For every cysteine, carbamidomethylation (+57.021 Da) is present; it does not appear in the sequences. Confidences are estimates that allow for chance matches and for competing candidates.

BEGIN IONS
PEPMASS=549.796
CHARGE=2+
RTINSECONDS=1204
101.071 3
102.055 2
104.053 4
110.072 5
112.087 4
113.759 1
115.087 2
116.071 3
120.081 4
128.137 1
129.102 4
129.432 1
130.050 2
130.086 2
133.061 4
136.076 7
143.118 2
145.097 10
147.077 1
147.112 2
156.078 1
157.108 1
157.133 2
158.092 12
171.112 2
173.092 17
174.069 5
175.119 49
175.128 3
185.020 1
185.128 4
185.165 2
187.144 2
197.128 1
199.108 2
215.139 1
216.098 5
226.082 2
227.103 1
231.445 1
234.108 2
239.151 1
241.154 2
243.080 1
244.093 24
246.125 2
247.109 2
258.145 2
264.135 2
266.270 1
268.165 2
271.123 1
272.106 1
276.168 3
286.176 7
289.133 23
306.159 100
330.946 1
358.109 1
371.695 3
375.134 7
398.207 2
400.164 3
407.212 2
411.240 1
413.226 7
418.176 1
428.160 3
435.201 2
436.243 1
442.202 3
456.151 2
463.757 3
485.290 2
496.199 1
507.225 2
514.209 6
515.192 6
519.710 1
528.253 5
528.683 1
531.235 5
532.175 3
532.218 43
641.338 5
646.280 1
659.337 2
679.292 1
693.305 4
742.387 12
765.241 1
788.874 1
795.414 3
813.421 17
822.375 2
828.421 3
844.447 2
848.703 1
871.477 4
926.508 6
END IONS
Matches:
  TALATLDHTR 0.99
Mods: none
Chemical formula: C46H79N15O16
Bond coverage: 8 of 9
Measured neutral mass: 1097.577 Da
Order not shown by the fragments: T1-A2
Ion assignments:
mz,ion
110.07,immonium H
112.09,immonium R-NH3
145.10,a2
157.11,y1-H2O
158.09,y1-NH3
173.09,b2
175.12,y1
268.17,b3-H2O
276.17,y2
286.18,b3
371.70,y6++
398.21,y7-H2O++
407.21,y7++
413.23,y3
463.76,y8++
528.25,y4
641.34,y5
742.39,y6
795.41,y7-H2O
813.42,y7
926.51,y8

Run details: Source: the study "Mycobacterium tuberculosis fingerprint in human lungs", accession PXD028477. The study's record names Homo sapiens and Mycobacterium tuberculosis H37Rv. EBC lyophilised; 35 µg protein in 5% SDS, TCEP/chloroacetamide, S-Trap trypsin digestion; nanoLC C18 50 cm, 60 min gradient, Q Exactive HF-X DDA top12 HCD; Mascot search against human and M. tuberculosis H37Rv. Protease used: trypsin. The peptides were measured on Q Exactive HF-X.